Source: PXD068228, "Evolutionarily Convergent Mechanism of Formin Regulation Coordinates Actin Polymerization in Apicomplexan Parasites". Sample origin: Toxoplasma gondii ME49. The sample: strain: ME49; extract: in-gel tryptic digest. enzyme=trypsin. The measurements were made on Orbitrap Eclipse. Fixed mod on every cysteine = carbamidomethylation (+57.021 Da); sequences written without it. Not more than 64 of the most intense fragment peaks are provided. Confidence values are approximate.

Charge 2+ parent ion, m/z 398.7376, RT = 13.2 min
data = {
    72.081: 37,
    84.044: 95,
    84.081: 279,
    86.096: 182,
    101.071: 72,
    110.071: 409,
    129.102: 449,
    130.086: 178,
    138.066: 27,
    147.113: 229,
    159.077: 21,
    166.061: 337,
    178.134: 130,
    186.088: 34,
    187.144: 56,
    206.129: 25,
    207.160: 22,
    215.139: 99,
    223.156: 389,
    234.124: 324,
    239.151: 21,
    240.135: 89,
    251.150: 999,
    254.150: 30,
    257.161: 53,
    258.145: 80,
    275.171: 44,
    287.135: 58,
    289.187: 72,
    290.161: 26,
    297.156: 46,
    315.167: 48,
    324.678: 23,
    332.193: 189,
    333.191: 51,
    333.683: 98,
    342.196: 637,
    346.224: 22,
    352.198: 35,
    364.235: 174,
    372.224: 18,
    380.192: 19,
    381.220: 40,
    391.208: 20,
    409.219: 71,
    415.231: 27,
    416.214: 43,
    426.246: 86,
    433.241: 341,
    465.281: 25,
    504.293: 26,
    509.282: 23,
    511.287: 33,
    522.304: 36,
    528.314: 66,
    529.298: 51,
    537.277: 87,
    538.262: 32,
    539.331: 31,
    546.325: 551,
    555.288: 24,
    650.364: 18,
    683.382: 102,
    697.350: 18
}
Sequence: LHLTGQK
Est. probability: 99%
Precursor error: +0.5 ppm
Bond coverage: 6 of 6
Source protein: Small ribosomal subunit protein uS17 (RPS11, A0A125YQR6)
Position in protein: 24-30
Taxon: Toxoplasma gondii
Interpreted peaks:
b2: 251.15
y6 2+: 342.20
y5: 546.33
y1-H2O: 129.10
imm H: 110.07
a2: 223.16
y4: 433.24
imm K-NH3: 84.08
y1: 147.11
y3: 332.19
imm L/I: 86.10
y1-NH3: 130.09
b3: 364.24
y6: 683.38
int LT: 215.14
y6-NH3 2+: 333.68
imm Q-NH3: 84.04
y2-NH3: 258.15
imm Q: 101.07
int HLTG: 409.22
y5-H2O: 528.31
int TGQ: 287.14
int LT-CO: 187.14
y2-H2O: 257.16
y5-NH3: 529.30
y6-H2O 2+: 333.19
y3-NH3: 315.17
y2: 275.17
y4-NH3: 416.21
b5: 522.30
int HLT: 352.20
int GQ: 186.09
y4-H2O: 415.23
b5-H2O: 504.29
b4: 465.28
b3-H2O: 346.22
int TG: 159.08
b6: 650.36